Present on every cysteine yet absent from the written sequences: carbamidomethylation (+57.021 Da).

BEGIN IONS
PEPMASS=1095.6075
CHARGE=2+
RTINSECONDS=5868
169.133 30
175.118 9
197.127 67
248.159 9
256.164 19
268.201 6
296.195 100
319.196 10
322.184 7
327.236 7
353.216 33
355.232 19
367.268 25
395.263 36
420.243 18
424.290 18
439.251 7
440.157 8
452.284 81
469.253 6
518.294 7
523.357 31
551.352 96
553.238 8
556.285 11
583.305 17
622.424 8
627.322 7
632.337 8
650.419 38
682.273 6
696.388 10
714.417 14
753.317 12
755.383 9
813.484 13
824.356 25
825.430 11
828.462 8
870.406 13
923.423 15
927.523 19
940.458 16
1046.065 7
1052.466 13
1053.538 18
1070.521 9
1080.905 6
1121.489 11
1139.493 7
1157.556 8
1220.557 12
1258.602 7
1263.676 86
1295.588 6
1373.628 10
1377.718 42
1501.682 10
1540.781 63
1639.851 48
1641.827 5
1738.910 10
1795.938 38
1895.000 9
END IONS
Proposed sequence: VPVVGVVYNPILDELYTATK (confidence 0.99)
Elemental formula: C103H164N22O30
Precursor error: +0.9 ppm
Intensity explained: 80%
Bonds covered: 17 of 19
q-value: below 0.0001
Neutral mass: 2189.200 Da
Interpreted peaks: a2 at 169.13 | b2 at 197.13 | y2 at 248.16 | internal-VVG at 256.16 | a3 at 268.20 | b3 at 296.20 | y3 at 319.20 | internal-PVVG at 353.22 | internal-VVGV at 355.23 | a4 at 367.27 | b4 at 395.26 | y4 at 420.24 | a5 at 424.29 | internal-PILD at 439.25 | b5 at 452.28 | a6 at 523.36 | b6 at 551.35 | y5 at 583.31 | a7 at 622.42 | y11^2+ at 632.34 | b7 at 650.42 | y6 at 696.39 | b8 at 813.48 | y7 at 825.43 | y8-NH3 at 923.42 | b9 at 927.52 | y8 at 940.46 | y19^2+ at 1046.07 | y9 at 1053.54 | y11 at 1263.68 | y12 at 1377.72 | y13 at 1540.78 | y14 at 1639.85 | y15 at 1738.91 | y16 at 1795.94 | y17 at 1895.00

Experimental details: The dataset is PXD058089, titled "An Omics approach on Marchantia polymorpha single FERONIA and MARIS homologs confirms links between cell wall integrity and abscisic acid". The biological source of the sample is Marchantia polymorpha. Recorded for this sample: run type: fraction series; material: thallus with rhizoids; pooled conditions: Tak-1, Tak-2, Mpfer-1, Mpmri-1; extract: strong cation exchange fractionation; fraction: SCX fraction 8. The protease here was trypsin. The mass spectrometer used was Q Exactive Plus, with HCD as the fragmentation method.